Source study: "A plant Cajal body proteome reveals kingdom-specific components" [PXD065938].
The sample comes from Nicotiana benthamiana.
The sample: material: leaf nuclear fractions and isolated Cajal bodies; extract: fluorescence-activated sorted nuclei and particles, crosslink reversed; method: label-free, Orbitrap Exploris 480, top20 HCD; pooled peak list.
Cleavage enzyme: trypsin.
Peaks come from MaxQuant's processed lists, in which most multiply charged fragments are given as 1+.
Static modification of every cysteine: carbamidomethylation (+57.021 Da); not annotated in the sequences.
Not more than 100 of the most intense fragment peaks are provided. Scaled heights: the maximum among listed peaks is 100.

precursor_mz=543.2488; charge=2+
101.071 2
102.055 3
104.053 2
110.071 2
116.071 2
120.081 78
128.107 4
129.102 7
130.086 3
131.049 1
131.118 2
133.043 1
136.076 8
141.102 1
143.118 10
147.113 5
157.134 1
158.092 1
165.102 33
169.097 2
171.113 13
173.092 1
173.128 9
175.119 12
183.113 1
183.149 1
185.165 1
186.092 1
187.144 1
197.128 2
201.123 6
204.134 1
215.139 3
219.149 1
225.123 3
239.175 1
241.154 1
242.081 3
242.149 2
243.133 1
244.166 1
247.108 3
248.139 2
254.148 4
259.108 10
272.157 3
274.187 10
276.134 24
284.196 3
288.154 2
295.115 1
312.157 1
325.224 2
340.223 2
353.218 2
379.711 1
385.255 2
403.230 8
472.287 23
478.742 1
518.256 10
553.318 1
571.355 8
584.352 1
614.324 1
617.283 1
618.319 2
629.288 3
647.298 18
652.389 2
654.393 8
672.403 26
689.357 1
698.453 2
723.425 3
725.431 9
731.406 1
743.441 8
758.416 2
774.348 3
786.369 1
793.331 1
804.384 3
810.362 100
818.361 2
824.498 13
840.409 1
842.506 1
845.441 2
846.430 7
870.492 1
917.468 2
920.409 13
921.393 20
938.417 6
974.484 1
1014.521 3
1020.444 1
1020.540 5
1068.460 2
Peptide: FQYEDEVR
Match probability: 0.99
Could also be: n/a
Calculated monoisotopic mass: 1084.4825 Da
Mass error: +0.5 ppm
Share of listed intensity explained: 52%
Backbone bonds with an ion: 7 of 7
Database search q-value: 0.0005
Neutral mass: 1084.483 Da
Residues whose order the peaks leave open: none
Assignments: 101.071 = imm(Q), 102.055 = imm(E), 120.081 = imm(F), 136.076 = imm(Y), 158.092 = y1-NH3, 175.119 = y1, 248.139 = a2, 259.108 = b2-NH3, 274.187 = y2, 276.134 = b2, 403.230 = y3, 518.256 = y4, 629.288 = y5-H2O, 647.298 = y5, 793.331 = y6-NH3, 810.362 = y6, 920.409 = y7-H2O, 921.393 = y7-NH3, 938.417 = y7